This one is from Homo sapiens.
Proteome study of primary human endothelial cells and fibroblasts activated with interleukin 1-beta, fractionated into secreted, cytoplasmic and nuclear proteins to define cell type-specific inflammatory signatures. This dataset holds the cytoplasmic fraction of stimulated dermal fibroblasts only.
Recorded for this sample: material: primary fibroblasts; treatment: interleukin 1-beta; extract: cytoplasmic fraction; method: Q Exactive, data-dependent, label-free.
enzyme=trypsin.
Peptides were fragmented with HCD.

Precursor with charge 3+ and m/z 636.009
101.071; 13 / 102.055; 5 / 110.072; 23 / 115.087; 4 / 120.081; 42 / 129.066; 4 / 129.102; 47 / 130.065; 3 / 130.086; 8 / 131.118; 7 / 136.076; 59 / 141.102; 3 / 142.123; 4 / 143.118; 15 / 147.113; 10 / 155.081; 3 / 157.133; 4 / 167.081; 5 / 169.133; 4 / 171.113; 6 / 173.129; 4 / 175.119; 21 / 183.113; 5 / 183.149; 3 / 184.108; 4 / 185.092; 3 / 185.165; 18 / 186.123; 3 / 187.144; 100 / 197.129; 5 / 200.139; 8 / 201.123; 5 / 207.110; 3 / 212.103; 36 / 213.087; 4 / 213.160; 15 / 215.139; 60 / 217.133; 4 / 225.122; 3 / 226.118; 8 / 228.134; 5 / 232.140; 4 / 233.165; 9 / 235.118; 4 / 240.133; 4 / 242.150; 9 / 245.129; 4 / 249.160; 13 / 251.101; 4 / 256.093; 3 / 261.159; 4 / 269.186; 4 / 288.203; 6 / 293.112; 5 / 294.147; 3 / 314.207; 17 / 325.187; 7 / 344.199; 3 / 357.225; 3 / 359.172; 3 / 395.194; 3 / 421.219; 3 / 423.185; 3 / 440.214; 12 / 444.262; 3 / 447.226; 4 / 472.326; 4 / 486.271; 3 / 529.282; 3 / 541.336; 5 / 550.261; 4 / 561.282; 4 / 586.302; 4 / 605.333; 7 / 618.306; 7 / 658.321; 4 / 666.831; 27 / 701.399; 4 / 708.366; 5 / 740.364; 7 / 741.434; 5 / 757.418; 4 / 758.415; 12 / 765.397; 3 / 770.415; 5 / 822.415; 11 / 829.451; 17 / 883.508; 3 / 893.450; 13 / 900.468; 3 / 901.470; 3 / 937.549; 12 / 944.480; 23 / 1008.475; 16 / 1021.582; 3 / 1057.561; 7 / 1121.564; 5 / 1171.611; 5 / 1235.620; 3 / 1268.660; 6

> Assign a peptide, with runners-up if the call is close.
TLVLFPNIDAGSKEM(+15.99)VR
Chance of being right: 99%
Alternative assignments: none close

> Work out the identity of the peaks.
102.055 → Imm-E
120.081 → Imm-F
175.119 → y1
187.144 → a2
197.129 → b2-H2O
215.139 → b2
314.207 → b3
325.187 → internal PNI
357.225 → y3-CH4SO
359.172 → internal FPN
421.219 → y3
440.214 → internal PNID
447.226 → y8++
529.282 → y10-CH4SO++
550.261 → y4
561.282 → y10++
586.302 → y11-CH4SO++
618.306 → y11++
658.321 → y12-NH3++
666.831 → y12++
708.366 → y13-CH4SO++
740.364 → y13++
758.415 → y7-CH4SO
765.397 → y6
822.415 → y7
829.451 → y8-CH4SO
893.450 → y8
944.480 → y9-CH4SO
1008.475 → y9
1057.561 → y10-CH4SO
1121.564 → y10
1171.611 → y11-CH4SO
1235.620 → y11
1268.660 → y12-CH4SO

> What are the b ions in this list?
b2 and b3.